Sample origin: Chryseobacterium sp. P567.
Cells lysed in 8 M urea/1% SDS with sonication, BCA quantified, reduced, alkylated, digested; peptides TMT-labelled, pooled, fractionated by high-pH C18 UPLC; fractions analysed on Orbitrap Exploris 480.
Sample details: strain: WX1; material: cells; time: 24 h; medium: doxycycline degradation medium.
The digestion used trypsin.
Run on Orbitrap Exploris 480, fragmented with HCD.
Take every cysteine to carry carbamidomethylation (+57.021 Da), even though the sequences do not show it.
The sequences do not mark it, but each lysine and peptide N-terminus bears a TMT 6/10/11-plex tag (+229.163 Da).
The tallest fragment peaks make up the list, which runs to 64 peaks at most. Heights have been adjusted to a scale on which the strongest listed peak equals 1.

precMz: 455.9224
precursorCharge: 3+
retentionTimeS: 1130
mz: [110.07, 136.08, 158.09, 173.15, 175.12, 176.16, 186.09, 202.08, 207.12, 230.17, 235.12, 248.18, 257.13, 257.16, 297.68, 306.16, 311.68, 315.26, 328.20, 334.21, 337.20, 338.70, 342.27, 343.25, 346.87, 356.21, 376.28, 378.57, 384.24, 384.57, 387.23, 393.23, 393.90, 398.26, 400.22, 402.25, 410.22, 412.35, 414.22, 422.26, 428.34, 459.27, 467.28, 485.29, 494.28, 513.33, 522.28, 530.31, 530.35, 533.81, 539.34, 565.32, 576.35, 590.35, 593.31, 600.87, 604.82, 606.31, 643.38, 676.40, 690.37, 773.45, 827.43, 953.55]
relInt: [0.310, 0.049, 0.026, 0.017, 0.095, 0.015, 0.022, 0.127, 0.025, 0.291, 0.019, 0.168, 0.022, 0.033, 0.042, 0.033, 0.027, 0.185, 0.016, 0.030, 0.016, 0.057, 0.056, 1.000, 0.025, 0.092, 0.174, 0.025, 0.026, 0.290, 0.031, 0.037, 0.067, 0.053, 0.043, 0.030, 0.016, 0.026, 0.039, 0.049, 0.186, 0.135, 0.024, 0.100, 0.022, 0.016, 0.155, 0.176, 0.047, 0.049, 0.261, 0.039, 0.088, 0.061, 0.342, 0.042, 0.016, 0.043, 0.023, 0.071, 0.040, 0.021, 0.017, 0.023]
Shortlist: {"YEAPHYK": "99%"}
Modified residues: only the fixed ones | Molecular formula: C59[13C]8H98N12[15N]2O16 | Explained intensity: 34% | Bonds covered: 6 of 6 | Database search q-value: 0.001 | Precursor neutral mass: 1364.745 Da
Marked peaks:
110.07 imm H
136.08 imm Y
230.17 intact tag
338.70 y3(2+)
376.28 y1
387.23 y4(2+)
393.23 b1
414.22 b5(2+)
494.28 a2
522.28 b2
539.34 y2
565.32 a3
593.31 b3
676.40 y3
690.37 b4
773.45 y4
827.43 b5